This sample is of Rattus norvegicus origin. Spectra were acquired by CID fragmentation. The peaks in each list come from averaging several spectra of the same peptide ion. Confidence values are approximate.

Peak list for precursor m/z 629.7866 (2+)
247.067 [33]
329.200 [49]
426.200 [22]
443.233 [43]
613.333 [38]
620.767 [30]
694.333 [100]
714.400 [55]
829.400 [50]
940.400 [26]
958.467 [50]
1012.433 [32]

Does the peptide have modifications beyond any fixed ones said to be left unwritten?
No, there is none to report.

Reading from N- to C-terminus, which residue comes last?
That is arginine (R).

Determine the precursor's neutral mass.
Computed: 1257.559 Da. Method: (m/z − 1.00728) × 2.

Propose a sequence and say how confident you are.
GNEEDTGLNPGR, 99%

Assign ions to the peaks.
- 329.200: y3
- 426.200: y4-NH3
- 443.233: y4
- 613.333: y6
- 620.767: prec-H2O++
- 714.400: y7
- 829.400: y8
- 958.467: y9

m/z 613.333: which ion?
The signal at m/z 613.333 corresponds to y6, namely the last 6 residues (GLNPGR), charge 1+.

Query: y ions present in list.
y3, y4, y6, y7, y8 and y9.

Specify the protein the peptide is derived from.
Receptor-type tyrosine-protein phosphatase zeta (Ptprz1, Q62656), residues 436 to 447.